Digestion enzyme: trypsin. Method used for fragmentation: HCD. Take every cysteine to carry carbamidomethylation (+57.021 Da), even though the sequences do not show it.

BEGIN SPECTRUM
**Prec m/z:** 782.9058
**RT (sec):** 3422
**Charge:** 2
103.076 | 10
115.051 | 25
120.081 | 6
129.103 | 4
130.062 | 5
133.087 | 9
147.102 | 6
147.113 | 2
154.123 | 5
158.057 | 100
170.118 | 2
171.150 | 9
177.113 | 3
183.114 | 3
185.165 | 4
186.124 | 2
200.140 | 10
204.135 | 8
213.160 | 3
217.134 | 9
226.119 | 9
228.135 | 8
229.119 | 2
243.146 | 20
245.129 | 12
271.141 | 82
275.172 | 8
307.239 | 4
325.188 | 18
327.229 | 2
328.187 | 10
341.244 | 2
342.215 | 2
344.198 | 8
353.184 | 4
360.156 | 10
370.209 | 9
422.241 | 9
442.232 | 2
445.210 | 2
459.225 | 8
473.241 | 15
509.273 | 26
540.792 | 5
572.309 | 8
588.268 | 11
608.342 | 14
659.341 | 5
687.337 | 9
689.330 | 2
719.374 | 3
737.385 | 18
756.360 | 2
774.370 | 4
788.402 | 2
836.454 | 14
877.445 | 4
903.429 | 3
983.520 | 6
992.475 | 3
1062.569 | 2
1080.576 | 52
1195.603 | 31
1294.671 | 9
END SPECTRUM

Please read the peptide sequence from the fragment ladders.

Precursor neutral mass is 1563.797 Da (m/z 782.9058, charge state 2+).

Stepping through the y ions from the C-terminus, beginning from water plus a proton (19.018):
y1 147.113: +128.095 = K
y2 204.135: +57.022 = G
y3 275.172: +71.037 = A
y4 422.241: +147.069 = F
y5 509.273: +87.032 = S
y6 608.342: +99.069 = V
y7 737.385: +129.043 = E
y8 836.454: +99.069 = V
y9 983.520: +147.066 = F
y10 1080.576: +97.056 = P
y11 1195.603: +115.027 = D
y12 1294.671: +99.068 = V
Taking the last y ion from MH+ leaves 270.13 = tentatively N + R, order unknown

We read the b series from the N-terminus, starting from a proton (1.007):
b1 158.057: +157.050 = N with the terminal +43.01
b2 271.141: +113.084 = L/I
b3 370.209: +99.068 = V

Calculated mass 1563.793 Da; matched peptide [+43.0058]-NLVDPFVEVSFAGK. Caveat: nothing in these steps tells L from I.

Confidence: strong
Explained peaks:
  120.081 imm(F)
  129.103 y1-H2O
  130.062 a1
  147.113 y1
  158.057 b1
  185.165 internal LV-CO
  186.124 y2-H2O
  204.135 y2
  213.160 internal LV
  217.134 internal PF-CO
  229.119 internal VE
  243.146 a2
  245.129 internal PF
  271.141 b2
  275.172 y3
  328.187 internal LVD
  342.215 a3
  344.198 internal PFV
  353.184 b3-NH3
  360.156 internal DPF
  370.209 b3
  422.241 y4
  459.225 internal VDPF
  473.241 internal PFVE
  509.273 y5
  540.792 y10 2+
  572.309 internal PFVEV
  608.342 y6
  659.341 internal PFVEVS
  719.374 y7-H2O
  737.385 y7
  836.454 y8
  983.520 y9
  1062.569 y10-H2O
  1080.576 y10
  1195.603 y11
  1294.671 y12